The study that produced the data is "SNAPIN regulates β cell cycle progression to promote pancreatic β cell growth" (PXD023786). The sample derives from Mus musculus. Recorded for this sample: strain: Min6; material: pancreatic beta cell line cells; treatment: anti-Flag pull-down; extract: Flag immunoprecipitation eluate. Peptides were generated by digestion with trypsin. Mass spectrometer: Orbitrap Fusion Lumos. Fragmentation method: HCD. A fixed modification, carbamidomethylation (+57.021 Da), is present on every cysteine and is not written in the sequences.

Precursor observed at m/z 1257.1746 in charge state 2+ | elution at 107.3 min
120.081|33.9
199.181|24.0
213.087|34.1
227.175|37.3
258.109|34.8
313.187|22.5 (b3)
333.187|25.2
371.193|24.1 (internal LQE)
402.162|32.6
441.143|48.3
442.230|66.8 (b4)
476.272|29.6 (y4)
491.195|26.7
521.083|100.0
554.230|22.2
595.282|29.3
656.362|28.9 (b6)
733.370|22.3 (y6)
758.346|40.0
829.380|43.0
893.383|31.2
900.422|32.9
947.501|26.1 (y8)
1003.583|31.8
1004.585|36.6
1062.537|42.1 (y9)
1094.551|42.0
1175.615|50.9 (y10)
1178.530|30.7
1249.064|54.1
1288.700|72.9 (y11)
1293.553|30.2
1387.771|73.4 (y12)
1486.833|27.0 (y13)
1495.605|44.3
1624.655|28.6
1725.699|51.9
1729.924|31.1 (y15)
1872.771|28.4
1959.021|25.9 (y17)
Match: ALQELTQN(+0.98)QVVLLDTLEQEISK 90%; else ALQELTQNQ(+0.98)VVLLDTLEQEISK 10%
Too few site-determining ions to place the modification firmly.
PTMs: deamidation on N8
Chemical formula: C109H185N27O40
Monoisotopic mass: 2512.3272 Da
Error: +3.0 ppm
Explained intensity: 36%
Cleavages seen: 13 of 21
Protein: Biogenesis of lysosome-related organelles complex 1 subunit 6 (Bloc1s6, Q9R0C0)
Neutral mass: 2512.335 Da